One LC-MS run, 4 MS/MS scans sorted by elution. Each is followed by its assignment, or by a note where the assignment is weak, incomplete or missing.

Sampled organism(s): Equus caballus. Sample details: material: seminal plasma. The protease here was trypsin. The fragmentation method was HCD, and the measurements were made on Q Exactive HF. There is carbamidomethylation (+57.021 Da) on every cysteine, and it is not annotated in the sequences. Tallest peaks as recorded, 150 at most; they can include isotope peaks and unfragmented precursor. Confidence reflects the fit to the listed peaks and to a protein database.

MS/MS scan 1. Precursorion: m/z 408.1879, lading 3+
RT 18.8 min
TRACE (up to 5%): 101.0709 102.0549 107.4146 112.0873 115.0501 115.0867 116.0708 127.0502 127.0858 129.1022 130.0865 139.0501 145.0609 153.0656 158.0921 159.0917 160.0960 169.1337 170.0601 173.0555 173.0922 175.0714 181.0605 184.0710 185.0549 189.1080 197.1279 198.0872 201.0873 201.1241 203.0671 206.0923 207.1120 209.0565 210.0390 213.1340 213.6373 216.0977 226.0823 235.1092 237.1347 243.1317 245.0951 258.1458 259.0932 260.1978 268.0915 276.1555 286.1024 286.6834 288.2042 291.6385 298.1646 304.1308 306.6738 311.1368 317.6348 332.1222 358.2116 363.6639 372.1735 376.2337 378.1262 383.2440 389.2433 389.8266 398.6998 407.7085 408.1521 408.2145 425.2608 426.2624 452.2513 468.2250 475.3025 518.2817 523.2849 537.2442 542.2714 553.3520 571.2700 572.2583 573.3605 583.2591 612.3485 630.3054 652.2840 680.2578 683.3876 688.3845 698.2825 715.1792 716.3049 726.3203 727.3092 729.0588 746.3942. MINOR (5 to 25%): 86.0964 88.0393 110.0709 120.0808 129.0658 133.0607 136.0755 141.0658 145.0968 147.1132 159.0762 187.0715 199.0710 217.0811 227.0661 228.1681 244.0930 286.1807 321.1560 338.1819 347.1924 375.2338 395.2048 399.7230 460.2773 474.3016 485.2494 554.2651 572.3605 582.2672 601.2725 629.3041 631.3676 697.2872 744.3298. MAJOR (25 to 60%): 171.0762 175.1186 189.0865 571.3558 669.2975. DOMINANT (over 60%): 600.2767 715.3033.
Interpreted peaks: 669.30 (b(6)) | 554.27 (b(5)) | 88.04 (immonium D) | 120.08 (immonium F) | 147.11 (y(1)) | 129.10 (y(1)-H2O) | 130.09 (y(1)-NH3) | 258.15 (y(2)-H2O) | 537.24 (b(5)-NH3) | 102.05 (immonium E) | 276.16 (y(2)) | 112.09 (immonium R-NH3)
Best match: NPEGRDMFEK
Reliability: 35%

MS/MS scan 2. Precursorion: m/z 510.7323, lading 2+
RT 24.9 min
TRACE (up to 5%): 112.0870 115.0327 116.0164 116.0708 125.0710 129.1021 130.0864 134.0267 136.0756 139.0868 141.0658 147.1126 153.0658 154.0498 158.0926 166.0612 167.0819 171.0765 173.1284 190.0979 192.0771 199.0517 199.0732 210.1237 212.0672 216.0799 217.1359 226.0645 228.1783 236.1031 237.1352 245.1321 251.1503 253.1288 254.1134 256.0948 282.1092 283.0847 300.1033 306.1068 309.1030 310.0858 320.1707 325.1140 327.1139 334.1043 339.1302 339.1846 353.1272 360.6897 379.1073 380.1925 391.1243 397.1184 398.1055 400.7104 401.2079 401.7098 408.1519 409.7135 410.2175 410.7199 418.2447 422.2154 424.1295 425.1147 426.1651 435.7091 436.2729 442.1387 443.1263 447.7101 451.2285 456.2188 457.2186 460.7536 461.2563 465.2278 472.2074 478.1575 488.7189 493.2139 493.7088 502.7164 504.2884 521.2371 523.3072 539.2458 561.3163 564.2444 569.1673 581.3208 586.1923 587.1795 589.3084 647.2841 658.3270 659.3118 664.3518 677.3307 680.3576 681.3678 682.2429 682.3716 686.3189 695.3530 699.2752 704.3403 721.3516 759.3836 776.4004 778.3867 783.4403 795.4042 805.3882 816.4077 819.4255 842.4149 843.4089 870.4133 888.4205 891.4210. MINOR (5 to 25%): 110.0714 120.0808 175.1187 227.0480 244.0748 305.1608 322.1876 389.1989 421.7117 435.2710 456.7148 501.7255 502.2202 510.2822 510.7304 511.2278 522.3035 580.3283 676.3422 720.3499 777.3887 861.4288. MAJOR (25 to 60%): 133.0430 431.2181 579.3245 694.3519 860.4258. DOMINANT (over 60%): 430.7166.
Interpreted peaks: 510.73 (precursor²⁺) | 175.12 (y(1)) | 511.23 (precursor²⁺ 13C) | 502.22 (precursor-NH3²⁺) | 435.27 (y(3)) | 322.19 (y(2)) | 501.73 (precursor-H2O²⁺) | 110.07 (immonium H) | 120.08 (immonium F) | 305.16 (y(2)-NH3) | 158.09 (y(1)-NH3) | 199.07 (b(2)-CH4SO) | 112.09 (immonium R-NH3) | 699.28 (b(6)) | 334.10 (b(3)) | 418.24 (y(3)-NH3) | 586.19 (b(5)) | 436.27 (y(3) 13C)
Best match: M(ox)DAHDLFR
Reliability: 35%

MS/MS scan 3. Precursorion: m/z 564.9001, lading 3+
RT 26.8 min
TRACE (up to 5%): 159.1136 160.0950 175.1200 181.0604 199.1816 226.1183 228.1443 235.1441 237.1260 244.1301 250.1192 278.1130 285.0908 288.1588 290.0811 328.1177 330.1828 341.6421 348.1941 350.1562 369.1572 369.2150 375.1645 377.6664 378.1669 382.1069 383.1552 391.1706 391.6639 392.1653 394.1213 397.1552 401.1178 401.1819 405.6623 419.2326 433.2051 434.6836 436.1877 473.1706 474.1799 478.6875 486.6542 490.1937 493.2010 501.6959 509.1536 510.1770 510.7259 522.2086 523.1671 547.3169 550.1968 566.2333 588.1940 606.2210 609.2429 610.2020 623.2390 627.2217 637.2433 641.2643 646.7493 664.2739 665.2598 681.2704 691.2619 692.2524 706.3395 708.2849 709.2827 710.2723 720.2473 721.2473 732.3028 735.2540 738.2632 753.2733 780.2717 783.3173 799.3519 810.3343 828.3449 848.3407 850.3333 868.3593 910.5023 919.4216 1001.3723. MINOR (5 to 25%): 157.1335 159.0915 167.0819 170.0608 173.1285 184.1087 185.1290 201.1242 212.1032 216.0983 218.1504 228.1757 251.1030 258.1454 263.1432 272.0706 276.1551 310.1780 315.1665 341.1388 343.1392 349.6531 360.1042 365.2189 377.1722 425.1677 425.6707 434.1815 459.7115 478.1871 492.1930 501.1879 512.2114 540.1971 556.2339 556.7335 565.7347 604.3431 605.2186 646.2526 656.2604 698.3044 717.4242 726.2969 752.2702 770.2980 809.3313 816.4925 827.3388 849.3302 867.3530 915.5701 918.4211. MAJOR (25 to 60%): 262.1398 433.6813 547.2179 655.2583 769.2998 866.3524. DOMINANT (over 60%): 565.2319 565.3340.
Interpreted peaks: nothing assigned
Best match: unknown

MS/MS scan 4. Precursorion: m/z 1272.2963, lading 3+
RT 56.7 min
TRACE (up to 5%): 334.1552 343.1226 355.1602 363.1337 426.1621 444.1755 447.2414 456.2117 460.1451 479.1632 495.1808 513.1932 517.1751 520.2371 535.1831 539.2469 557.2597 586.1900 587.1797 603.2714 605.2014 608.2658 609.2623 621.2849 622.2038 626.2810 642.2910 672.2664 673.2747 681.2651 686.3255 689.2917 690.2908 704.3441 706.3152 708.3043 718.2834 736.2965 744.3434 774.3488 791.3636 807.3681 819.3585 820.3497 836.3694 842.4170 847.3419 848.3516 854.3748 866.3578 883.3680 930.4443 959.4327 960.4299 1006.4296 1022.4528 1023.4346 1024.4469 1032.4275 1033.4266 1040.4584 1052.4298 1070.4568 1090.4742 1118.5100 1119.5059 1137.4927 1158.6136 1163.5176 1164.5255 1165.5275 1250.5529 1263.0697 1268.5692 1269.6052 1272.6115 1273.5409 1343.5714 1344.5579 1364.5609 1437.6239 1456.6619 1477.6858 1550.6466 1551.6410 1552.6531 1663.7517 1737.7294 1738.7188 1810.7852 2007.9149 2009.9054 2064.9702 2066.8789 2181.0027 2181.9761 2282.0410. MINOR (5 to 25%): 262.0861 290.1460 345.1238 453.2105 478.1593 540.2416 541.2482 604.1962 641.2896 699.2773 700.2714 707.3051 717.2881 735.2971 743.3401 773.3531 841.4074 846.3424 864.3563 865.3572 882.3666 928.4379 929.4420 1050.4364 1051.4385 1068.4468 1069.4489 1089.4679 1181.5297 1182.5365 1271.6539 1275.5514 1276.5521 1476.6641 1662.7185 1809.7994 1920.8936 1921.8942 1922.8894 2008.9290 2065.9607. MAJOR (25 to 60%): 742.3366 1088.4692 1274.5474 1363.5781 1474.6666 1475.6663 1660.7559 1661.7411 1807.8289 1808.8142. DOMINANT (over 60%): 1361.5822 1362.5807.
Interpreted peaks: nothing assigned
Best match: no confident match
Several fragments fit a peptide of similar m/z: CTTDGSLFWISWCSVTTSYDR [z=2] - 262.09 (b(2)) | 290.15 (y(2)) | 363.13 (b(3)) | 453.21 (y(3)) | 478.16 (b(4)) | 535.18 (b(5)) | 540.24 (y(4)) | 641.29 (y(5)) | 735.30 (b(7)) | 742.34 (y(6)) | 841.41 (y(7)) | 882.37 (b(8)) | 928.44 (y(8)) | 1068.45 (b(9)) | 1088.47 (y(9)) | 1181.53 (b(10)) | 1268.57 (b(11)) | 1274.55 (y(10)) | 1361.58 (y(11)) | 1474.67 (y(12)) | 1920.89 (y(15)) | 2007.91 (y(16))